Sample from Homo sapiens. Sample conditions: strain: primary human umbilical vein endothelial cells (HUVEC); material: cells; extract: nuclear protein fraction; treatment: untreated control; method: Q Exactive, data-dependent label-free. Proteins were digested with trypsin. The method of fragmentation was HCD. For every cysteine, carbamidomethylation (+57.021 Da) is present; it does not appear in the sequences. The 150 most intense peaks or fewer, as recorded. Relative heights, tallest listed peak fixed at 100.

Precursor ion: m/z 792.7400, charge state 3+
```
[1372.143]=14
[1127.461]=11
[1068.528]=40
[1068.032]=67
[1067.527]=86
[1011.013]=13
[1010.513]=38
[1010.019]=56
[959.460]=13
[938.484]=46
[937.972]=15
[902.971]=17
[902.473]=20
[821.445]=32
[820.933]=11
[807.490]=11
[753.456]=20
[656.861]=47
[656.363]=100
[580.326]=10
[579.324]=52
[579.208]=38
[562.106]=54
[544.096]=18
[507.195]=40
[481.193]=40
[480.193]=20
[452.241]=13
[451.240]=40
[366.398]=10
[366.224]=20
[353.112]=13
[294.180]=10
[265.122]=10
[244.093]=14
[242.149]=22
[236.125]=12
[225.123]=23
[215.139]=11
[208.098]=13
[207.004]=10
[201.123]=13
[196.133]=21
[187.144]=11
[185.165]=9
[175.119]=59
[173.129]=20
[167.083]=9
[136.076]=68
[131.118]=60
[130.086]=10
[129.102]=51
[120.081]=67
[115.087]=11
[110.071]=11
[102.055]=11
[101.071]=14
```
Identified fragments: Imm-Q = 101.071 | Imm-E = 102.055 | Imm-Y = 136.076 | y1 = 175.119 | b2-NH3 = 225.123 | b2 = 242.149 | y11^2 = 656.363 | y11^2 isotope = 656.861 | y7 = 753.456 | y14^2 = 820.933 | y15^2 = 902.473 | y15^2 isotope = 902.971 | y16^2 = 937.972 | y18^2 = 1010.019 | y18^2 isotope = 1010.513 | y18^2 2nd isotope = 1011.013 | y19^2 = 1067.527 | y19^2 isotope = 1068.032 | y19^2 2nd isotope = 1068.528
Putative IDs:
  LQDGSAYTIDWSREPLPGLTR isolated at M+1 (prob. 0.90)
Share of listed intensity explained: 46%
Cleavages seen: 8 of 20
Measured neutral mass: 2375.198 Da (M+1 peak)